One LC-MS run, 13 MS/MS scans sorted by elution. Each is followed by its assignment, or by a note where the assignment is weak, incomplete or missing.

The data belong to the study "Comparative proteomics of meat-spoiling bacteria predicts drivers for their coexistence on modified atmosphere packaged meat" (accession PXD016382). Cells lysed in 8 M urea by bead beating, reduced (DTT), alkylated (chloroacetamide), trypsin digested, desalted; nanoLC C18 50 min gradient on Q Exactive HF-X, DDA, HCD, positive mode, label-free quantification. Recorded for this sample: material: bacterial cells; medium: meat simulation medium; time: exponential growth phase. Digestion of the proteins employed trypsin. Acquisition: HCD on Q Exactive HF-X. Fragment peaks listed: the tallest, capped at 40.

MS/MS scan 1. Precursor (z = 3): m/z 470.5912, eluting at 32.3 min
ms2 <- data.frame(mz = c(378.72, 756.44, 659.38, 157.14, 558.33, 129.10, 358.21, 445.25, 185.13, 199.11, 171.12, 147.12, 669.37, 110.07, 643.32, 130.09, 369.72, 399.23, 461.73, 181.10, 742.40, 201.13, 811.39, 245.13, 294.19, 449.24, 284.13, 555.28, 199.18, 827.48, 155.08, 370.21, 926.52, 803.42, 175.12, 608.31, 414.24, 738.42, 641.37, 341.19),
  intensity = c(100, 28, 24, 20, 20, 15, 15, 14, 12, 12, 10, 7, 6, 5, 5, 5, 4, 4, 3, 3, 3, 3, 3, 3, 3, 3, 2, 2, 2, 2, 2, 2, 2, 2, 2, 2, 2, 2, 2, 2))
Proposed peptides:
#1 PGETVALVGHTGSGK 90%
Error: +14.7 ppm
Annotation: y1+ at 147.12, y5+ at 449.24, y7+ at 643.32, y8+ at 742.40, y10+ at 926.52, b2+ at 155.08, b3+ at 284.13, b6+ at 555.28, y1-H2O+ at 129.10, y1-NH3+ at 130.09, imm(H) at 110.07

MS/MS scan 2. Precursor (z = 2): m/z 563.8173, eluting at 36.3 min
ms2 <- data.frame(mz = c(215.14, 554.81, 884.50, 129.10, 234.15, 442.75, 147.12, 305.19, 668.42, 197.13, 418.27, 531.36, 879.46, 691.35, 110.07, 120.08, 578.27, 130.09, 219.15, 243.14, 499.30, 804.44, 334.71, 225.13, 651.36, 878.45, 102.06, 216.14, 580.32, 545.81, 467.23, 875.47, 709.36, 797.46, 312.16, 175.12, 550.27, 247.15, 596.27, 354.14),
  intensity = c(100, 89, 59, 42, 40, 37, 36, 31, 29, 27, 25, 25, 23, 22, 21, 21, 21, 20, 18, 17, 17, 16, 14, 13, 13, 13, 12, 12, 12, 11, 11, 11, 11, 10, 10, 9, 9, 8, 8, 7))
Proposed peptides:
#1 ELSEHLLASK 99%
Error: +15.1 ppm
Annotation: y1+ at 147.12, y2+ at 234.15, y3+ at 305.19, y4+ at 418.27, y5+ at 531.36, y6+ at 668.42, y6++ at 334.71, y7+ at 797.46, y8+ at 884.50, y8++ at 442.75, y9++ at 499.30, b2+ at 243.14, b5+ at 596.27, b6+ at 709.36, y1-H2O+ at 129.10, y1-NH3+ at 130.09, y2-H2O+ at 216.14, b2-H2O+ at 225.13, b3-H2O+ at 312.16, b5-H2O+ at 578.27, b6-H2O+ at 691.35, b7-H2O+ at 804.44, b8-H2O+ at 875.47, a1+ at 102.06, a2+ at 215.14, precursor-H2O++ at 554.81, int(SEH) at 354.14, int(LSEH) at 467.23, imm(H) at 110.07

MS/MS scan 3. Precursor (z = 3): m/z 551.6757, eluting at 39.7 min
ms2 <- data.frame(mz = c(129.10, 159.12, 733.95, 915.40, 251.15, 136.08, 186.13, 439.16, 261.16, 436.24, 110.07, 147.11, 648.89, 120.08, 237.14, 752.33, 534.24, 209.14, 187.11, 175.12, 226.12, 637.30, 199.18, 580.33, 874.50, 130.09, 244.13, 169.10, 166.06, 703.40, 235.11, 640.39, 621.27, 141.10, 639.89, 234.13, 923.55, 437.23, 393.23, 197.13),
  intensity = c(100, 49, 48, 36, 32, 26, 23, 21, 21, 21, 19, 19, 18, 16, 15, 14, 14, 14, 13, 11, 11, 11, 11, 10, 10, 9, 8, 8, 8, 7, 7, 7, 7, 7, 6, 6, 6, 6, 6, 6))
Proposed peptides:
#1 GKGIALREPSVVAINK via the M+1 peak 90%
Annotation: y1+ at 147.11, y2+ at 261.16, y12++ at 648.89, y14++ at 733.95, b2+ at 186.13, b13++ at 639.89, y1-H2O+ at 129.10, y1-NH3+ at 130.09, y2-NH3+ at 244.13, b2-NH3+ at 169.10, b3-NH3+ at 226.12, b13++ isotope at 640.39

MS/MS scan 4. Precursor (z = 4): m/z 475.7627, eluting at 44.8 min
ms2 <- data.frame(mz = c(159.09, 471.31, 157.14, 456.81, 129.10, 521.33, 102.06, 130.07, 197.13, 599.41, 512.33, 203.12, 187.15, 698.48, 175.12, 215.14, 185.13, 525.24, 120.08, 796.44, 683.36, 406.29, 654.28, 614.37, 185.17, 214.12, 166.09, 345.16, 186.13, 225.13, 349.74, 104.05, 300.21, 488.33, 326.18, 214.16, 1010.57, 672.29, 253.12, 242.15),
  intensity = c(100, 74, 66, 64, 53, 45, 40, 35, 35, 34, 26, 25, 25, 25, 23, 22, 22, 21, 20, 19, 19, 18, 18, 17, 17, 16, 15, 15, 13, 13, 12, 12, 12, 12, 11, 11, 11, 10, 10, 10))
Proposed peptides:
#1 QLEGDEWETLVKPAKR via the M+1 peak 99%
Annotation: y1+ at 175.12, y4+ at 471.31, y5+ at 599.41, y5++ at 300.21, y6+ at 698.48, y6++ at 349.74, y7++ at 406.29, y8++ at 456.81, y9++ at 521.33, y10++ at 614.37, b2+ at 242.15, b6+ at 672.29, y9-H2O++ at 512.33, b2-NH3+ at 225.13, b5-H2O+ at 525.24, b6-H2O+ at 654.28, a2+ at 214.16, int(TL-CO) at 187.15, int(TL-H2O) at 197.13, int(TL) at 215.14, imm(E) at 102.06, imm(W) at 159.09

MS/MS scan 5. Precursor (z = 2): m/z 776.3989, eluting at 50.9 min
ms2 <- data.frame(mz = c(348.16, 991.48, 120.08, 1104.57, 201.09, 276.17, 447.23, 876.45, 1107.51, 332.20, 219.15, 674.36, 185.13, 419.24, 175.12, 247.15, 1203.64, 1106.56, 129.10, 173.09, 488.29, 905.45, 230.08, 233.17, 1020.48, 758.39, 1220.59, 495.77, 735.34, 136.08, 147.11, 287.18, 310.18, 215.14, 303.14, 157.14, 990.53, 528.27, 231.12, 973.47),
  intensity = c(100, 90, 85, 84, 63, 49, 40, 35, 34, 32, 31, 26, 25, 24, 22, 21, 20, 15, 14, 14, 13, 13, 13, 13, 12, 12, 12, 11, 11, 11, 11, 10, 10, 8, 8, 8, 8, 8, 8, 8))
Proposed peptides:
#1 IAFLSDGIENTN[+0.9840]TR 90%
#2 IAFLSDGIEN[+0.9840]TNTR 5%
Positional isomers that this scan does not fully resolve.
Error: +16.5 ppm
Annotation for the first candidate: y1+ at 175.12, y2+ at 276.17, y6+ at 735.34, y8+ at 905.45, y9+ at 1020.48, y10+ at 1107.51, y11+ at 1220.59, b2+ at 185.13, b3+ at 332.20, a2+ at 157.14, int(AFLS) at 419.24, imm(F) at 120.08
Looks chimeric with: AEFVIDTTGEALER (2+), giving b2+ at 201.09, b3+ at 348.16, b4+ at 447.23, y4+ at 488.29, y6+ at 674.36, y8+ at 876.45, y9+ at 991.48, y10+ at 1104.57, y11+ at 1203.64

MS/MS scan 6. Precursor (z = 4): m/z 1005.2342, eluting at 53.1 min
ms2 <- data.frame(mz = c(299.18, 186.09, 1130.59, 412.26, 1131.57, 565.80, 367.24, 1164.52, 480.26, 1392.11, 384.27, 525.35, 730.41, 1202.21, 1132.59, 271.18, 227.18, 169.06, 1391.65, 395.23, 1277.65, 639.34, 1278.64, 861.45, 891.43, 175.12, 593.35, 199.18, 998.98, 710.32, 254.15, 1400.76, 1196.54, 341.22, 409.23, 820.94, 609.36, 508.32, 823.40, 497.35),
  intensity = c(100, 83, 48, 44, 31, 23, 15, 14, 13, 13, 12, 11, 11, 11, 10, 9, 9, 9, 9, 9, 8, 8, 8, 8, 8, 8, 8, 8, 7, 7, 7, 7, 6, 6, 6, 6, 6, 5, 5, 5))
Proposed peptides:
#1 ANLLITEENVHPNDDVNMSQSSNDTFPTAMHIAAYR via the M+2 peak 35%
#2 ANLLITEENVHPN[+0.9840]DDVNMSQSSNDTFPTAMHIAAYR via the M+1 peak 25%
#3 ANLLITEENVHPNDDVN[+0.9840]MSQSSNDTFPTAMHIAAYR via the M+1 peak 20%
#4 ANLLITEEN[+0.9840]VHPNDDVNMSQSSNDTFPTAMHIAAYR via the M+1 peak 5%
Deamidation and a 13C precursor both add about 1 Da.
Annotation for the first candidate: y1+ at 175.12, y3+ at 409.23, y4+ at 480.26, y5+ at 593.35, y6+ at 730.41, y7+ at 861.45, y10+ at 1130.59, y10++ at 565.80, y11+ at 1277.65, y11++ at 639.34, y16++ at 891.43, y18++ at 998.98, b2+ at 186.09, b3+ at 299.18, b4+ at 412.26, b5+ at 525.35, b2-NH3+ at 169.06, b4-NH3+ at 395.23, b5-NH3+ at 508.32, a3+ at 271.18, a4+ at 384.27, a5+ at 497.35, int(LL-CO) at 199.18, int(LL) at 227.18, int(NLL) at 341.22

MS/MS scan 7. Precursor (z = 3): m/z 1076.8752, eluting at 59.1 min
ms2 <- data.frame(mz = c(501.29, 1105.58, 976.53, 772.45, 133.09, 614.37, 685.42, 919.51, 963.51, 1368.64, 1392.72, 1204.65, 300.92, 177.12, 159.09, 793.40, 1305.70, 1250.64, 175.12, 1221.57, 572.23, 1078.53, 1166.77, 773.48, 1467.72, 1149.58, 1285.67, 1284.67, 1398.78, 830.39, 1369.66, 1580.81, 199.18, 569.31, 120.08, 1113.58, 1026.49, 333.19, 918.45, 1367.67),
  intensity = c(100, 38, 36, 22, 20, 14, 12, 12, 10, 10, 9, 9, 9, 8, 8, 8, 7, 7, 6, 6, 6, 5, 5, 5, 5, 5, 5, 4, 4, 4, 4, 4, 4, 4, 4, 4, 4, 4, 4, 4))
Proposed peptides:
#1 KM[+15.9949]FEQLGLDATGLNDWSTVEGFSAIPAGTR via the M+1 peak 95%
#2 KM[+15.9949]FEQLGLDATGLN[+0.9840]DWSTVEGFSAIPAGTR 5%
Deamidation and a 13C precursor both add about 1 Da.
Annotation for the first candidate: y1+ at 175.12, y3+ at 333.19, y5+ at 501.29, y6+ at 614.37, y7+ at 685.42, y8+ at 772.45, y9+ at 919.51, y10+ at 976.53, y11+ at 1105.58, y12+ at 1204.65, y13+ at 1305.70, y14+ at 1392.72, b6+ at 793.40, b8+ at 963.51, b10+ at 1149.58, b11+ at 1250.64, b16++ at 918.45, b28-H2O++ at 1467.72, imm(F) at 120.08, imm(W) at 159.09

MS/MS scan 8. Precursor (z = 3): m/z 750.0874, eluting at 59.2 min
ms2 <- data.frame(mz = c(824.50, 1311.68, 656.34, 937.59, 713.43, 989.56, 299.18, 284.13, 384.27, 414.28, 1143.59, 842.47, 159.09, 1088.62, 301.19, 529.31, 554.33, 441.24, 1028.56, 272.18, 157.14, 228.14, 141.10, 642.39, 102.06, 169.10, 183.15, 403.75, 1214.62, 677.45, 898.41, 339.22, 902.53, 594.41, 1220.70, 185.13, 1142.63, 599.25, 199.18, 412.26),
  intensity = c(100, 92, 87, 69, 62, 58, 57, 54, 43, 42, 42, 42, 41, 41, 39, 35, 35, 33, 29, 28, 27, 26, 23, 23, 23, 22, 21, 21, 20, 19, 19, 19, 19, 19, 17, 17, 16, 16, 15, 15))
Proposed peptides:
#1 [+57.0215]-KVVPITEIPADWEALDIGPK 55%
#2 K[+57.0215]VVPITEIPADWEALDIGPK 20%
Positional isomers that this scan does not fully resolve.
Annotation for the first candidate: y3+ at 301.19, y4+ at 414.28, y5+ at 529.31, y6+ at 642.39, y7+ at 713.43, y8+ at 842.47, y9+ at 1028.56, y10+ at 1143.59, y11+ at 1214.62, y12+ at 1311.68, y12++ at 656.34, b3+ at 384.27, b5+ at 594.41, b7+ at 824.50, b8+ at 937.59, b11+ at 1220.70, b6-H2O+ at 677.45, b6-H2O++ at 339.22, b7-H2O++ at 403.75, int(PA-CO) at 141.10, int(AL-CO) at 157.14, int(PA) at 169.10, int(AL) at 185.13, int(PAD) at 284.13, int(PITE) at 441.24, int(PITEI) at 554.33, int(PADWE) at 599.25, imm(E) at 102.06, imm(W) at 159.09

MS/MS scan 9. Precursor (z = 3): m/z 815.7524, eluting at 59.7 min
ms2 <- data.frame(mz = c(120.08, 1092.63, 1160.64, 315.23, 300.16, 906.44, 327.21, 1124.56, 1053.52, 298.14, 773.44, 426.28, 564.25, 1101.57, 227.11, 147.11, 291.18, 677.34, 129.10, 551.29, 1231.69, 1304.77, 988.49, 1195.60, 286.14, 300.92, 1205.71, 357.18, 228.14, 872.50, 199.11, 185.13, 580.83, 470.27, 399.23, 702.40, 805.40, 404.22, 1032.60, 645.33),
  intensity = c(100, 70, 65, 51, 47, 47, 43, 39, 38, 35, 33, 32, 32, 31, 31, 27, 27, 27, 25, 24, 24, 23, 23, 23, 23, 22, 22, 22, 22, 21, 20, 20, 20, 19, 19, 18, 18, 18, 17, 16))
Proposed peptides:
#1 KM[+15.9949]LAELAVNDFAAFTQLC[+57.0215]DAAK via the M+2 peak 99%
Annotation: y1+ at 147.11, y4+ at 404.22, y5+ at 564.25, y6+ at 677.34, y7+ at 805.40, y8+ at 906.44, y9+ at 1053.52, y10+ at 1124.56, y11+ at 1195.60, b6+ at 702.40, b7+ at 773.44, b8+ at 872.50, b10+ at 1101.57, b10++ at 551.29, y1-H2O+ at 129.10, int(LA) at 185.13, imm(F) at 120.08

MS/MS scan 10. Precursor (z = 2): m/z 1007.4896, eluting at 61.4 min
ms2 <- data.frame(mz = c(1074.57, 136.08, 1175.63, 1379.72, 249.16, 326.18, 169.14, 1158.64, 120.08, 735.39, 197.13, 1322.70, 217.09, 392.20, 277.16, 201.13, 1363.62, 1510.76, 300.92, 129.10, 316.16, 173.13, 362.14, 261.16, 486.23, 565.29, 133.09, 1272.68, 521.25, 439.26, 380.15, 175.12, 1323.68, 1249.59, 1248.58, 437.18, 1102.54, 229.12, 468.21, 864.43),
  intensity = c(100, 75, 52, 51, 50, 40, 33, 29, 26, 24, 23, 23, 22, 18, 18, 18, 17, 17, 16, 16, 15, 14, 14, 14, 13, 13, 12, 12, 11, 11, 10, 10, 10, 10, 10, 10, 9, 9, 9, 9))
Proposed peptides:
#1 SLDTSMGFTPLEGLTMGTR 90%
Error: +4.9 ppm
Annotation: y1+ at 175.12, y5+ at 565.29, y7+ at 735.39, y8+ at 864.43, y10+ at 1074.57, y11+ at 1175.63, y12+ at 1322.70, y13+ at 1379.72, y14+ at 1510.76, b2+ at 201.13, b3+ at 316.16, b5-H2O+ at 486.23, a2+ at 173.13, int(DT) at 217.09, int(LD) at 229.12, imm(F) at 120.08

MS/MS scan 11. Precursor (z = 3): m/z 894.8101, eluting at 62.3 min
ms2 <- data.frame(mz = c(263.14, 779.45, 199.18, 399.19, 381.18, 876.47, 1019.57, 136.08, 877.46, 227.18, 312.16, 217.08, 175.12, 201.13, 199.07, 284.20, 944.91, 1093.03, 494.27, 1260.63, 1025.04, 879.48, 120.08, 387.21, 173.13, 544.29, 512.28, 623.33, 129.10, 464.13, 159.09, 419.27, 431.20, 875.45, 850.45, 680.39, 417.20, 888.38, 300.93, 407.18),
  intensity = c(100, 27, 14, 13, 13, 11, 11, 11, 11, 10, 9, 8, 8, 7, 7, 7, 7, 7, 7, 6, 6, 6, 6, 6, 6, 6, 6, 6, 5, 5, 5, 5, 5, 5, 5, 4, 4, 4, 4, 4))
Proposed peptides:
#1 LIGYWYQGVNDTAVILSHGFVSNK via the M+1 peak 35%
#2 VYLKLSSYHVYQNEFYRVFAR 10%
Another sequence also explains some of the peaks.
Annotation for the first candidate: y8+ at 875.45, y19++ at 1025.04, b2+ at 227.18, b3+ at 284.20, a2+ at 199.18, imm(F) at 120.08, imm(Y) at 136.08, imm(W) at 159.09

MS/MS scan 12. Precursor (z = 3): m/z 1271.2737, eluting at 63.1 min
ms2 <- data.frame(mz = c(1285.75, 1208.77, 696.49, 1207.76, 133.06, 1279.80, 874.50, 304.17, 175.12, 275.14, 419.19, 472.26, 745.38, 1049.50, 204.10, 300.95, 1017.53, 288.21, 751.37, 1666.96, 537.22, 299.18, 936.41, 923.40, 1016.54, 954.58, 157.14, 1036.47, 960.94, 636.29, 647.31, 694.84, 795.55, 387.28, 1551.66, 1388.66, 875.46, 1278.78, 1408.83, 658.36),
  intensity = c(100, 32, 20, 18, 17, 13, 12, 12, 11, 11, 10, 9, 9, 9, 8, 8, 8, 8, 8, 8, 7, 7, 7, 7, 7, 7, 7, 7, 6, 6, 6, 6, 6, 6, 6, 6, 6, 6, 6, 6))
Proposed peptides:
#1 STLSSAVMGHPSYEVTSGEILLDGEDVLEM[+15.9949]EVDER via the M+1 peak 60%
Annotation: y1+ at 175.12, y2+ at 304.17, y3+ at 419.19, y5+ at 647.31, y7+ at 923.40, y8+ at 1036.47, y13+ at 1551.66, b19++ at 960.94

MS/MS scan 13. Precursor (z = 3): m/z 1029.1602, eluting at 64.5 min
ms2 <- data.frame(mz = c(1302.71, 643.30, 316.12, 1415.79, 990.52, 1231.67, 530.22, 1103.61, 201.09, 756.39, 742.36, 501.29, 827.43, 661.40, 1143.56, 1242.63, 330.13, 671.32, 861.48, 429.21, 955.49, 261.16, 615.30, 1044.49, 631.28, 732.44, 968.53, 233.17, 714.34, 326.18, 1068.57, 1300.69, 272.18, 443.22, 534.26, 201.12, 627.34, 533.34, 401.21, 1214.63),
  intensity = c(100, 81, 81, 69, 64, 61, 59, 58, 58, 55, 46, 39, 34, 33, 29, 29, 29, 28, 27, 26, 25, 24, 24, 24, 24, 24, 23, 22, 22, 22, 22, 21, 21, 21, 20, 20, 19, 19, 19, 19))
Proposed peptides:
#1 AEDIMALDMTELSSM[+15.9949]ADYILIAHGNSEK via the M+1 peak 55%
#2 AEDIMALDM[+15.9949]TELSSMADYILIAHGNSEK via the M+1 peak 35%
Positional isomers that this scan does not fully resolve.
Annotation for the first candidate: y5+ at 534.26, y6+ at 671.32, y7+ at 742.36, y9+ at 968.53, b2+ at 201.09, b3+ at 316.12, b4+ at 429.21, b6+ at 631.28, a4+ at 401.21